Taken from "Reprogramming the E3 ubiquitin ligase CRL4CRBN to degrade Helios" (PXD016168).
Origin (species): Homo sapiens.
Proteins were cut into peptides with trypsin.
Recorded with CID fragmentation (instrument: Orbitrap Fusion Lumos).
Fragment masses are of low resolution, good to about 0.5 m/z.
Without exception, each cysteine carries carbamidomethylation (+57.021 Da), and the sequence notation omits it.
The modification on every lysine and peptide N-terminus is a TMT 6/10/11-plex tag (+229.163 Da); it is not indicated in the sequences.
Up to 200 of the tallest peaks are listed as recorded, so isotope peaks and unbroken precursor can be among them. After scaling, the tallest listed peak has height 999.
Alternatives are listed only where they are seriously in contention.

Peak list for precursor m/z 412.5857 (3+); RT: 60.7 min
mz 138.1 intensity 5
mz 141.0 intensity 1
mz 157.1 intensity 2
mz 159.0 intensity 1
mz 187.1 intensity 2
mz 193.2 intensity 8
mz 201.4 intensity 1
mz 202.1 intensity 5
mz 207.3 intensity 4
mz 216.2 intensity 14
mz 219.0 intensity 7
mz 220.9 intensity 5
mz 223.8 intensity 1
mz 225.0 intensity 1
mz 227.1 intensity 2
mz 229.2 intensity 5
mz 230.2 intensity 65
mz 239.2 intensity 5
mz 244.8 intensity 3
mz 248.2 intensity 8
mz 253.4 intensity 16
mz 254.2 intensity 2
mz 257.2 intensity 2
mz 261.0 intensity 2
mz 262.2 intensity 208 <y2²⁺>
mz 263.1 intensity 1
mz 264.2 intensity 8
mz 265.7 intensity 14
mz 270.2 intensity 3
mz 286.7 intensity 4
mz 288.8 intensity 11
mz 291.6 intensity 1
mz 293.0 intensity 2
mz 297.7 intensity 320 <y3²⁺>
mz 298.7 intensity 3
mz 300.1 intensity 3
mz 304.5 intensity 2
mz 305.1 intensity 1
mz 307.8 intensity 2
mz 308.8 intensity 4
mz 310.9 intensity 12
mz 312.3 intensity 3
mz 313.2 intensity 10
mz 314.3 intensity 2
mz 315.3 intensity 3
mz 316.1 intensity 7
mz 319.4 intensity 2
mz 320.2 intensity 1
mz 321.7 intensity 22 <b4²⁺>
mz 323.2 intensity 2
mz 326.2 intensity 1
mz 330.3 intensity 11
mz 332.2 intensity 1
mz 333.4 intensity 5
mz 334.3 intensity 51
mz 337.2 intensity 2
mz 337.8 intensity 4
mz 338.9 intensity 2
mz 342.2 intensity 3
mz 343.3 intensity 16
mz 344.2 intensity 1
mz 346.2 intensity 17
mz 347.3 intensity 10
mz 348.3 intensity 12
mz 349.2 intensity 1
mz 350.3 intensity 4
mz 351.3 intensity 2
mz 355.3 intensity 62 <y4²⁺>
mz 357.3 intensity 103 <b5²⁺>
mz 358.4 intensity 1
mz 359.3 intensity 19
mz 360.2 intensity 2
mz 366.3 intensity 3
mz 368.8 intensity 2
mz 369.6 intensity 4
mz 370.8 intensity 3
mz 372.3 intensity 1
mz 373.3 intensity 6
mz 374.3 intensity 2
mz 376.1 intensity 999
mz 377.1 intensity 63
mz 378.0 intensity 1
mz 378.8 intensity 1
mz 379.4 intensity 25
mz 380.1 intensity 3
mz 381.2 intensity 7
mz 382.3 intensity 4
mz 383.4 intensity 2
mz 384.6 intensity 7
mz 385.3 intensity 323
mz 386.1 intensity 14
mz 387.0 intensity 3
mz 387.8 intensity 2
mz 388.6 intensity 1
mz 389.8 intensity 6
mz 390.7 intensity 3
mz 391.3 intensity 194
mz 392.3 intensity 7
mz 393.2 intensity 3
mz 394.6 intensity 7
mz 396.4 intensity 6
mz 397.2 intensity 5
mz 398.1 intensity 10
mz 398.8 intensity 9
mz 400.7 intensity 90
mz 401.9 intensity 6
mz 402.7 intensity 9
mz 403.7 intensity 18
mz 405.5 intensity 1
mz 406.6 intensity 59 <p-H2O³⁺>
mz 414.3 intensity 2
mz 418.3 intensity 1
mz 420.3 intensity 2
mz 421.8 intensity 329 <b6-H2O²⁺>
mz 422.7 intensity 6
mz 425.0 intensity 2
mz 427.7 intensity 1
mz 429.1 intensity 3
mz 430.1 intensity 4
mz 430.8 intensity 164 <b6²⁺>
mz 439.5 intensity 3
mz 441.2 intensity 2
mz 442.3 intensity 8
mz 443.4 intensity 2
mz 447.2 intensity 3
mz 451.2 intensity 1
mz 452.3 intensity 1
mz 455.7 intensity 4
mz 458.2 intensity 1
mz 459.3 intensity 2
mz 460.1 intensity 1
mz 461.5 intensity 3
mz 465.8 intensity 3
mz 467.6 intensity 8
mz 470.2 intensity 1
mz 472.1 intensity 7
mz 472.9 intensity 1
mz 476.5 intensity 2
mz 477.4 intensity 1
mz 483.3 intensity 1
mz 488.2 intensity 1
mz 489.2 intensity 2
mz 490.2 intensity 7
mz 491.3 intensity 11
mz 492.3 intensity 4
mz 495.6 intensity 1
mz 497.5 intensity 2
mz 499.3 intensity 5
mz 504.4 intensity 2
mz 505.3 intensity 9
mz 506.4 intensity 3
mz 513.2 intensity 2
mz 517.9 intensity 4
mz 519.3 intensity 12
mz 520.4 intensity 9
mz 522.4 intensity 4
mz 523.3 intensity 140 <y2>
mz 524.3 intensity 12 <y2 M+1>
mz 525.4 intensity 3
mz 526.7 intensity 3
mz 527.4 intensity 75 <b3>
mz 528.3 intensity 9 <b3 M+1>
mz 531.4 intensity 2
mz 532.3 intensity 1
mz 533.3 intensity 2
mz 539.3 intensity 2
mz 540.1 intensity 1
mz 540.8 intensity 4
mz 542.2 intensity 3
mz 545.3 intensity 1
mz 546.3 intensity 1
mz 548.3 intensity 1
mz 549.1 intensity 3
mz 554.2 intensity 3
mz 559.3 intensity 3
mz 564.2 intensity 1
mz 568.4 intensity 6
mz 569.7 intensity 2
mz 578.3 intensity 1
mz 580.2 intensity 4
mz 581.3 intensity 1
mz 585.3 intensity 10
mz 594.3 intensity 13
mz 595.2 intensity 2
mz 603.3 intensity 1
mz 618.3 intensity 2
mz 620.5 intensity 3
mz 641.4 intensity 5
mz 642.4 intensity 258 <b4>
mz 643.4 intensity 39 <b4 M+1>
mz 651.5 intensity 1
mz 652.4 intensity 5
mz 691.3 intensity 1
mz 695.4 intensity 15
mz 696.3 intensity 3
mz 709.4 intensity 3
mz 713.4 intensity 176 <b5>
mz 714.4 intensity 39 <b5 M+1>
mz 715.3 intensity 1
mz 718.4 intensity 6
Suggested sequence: LALDAM(+15.99)K [firm, 98%]
Modifications: oxidation on M6
Elemental formula: C49[13C]8H100N10[15N]2O15S
Theoretical neutral mass: 1234.7361 Da
Mass error: -0.7 ppm
Bonds covered: 4 of 6
Organism: Homo sapiens
Observed mass: 1234.735 Da
Order not shown by the fragments: L1-L3